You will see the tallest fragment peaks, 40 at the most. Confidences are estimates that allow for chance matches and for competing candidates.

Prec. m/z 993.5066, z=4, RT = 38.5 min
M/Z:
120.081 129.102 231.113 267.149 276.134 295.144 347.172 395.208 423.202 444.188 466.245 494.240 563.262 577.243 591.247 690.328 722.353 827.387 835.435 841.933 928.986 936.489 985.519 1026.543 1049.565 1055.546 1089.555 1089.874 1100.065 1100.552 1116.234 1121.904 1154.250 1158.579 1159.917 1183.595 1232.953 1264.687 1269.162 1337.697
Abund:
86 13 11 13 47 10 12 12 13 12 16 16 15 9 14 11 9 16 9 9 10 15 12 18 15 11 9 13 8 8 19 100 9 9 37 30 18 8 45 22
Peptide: GAFFANPCFTQIHPTC(pam)IPVKGDYQSKLTLMSESLR
Reliability: doubtful
Neutral mass: 3969.997 Da
Marked peaks: 120.081 -> imm. F | 267.149 -> int FF-CO | 276.134 -> b3 | 295.144 -> int FF | 395.208 -> a4 | 423.202 -> b4 | 466.245 -> a5 | 494.240 -> b5 | 577.243 -> int PCFTQ | 690.328 -> int PCFTQI | 722.353 -> y6 | 835.435 -> y7 | 936.489 -> y8 | 1026.543 -> y18++ | 1049.565 -> y9 | 1089.555 -> y28+++ | 1121.904 -> y29+++ | 1159.917 -> y30+++ | 1183.595 -> y31+++ | 1264.687 -> y11 | 1269.162 -> y22++ | 1337.697 -> y23++

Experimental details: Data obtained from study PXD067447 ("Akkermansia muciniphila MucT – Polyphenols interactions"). Sample organism: Akkermansia muciniphila ATCC BAA-835. For digestion, trypsin was used. Instrument: Orbitrap Exploris 480 (fragmentation by HCD).